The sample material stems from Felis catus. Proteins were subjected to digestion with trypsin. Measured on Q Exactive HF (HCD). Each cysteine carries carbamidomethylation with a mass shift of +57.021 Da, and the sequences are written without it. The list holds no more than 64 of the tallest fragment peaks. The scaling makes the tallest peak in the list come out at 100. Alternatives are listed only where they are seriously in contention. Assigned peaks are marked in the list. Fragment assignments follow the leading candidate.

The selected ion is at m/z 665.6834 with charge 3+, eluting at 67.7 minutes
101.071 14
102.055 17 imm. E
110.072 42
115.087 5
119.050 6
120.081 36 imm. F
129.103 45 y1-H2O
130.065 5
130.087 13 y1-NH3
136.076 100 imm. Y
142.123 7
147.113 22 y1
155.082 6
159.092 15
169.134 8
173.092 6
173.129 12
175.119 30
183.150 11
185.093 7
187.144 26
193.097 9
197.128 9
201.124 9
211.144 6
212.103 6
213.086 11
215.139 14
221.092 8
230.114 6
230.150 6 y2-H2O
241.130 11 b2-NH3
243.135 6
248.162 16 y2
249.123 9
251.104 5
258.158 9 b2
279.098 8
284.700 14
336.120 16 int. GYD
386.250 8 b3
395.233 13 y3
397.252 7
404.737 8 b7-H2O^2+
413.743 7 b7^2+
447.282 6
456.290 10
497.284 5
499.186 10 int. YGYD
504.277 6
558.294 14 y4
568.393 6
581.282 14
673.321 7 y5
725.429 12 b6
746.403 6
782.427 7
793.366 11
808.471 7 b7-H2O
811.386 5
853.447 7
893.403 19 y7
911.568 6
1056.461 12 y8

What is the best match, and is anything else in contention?
* TRKPLETLYGYDYFTK | 0.99

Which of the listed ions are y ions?
y1, y2, y3, y4, y5, y7 and y8.

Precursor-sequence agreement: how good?
Calculated m/z 665.6789 implies an error of +6.7 ppm.

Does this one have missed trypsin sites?
It contains 1, located after R2.

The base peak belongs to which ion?
For m/z 136.076, the assignment is imm. Y: the immonium ion of tyrosine.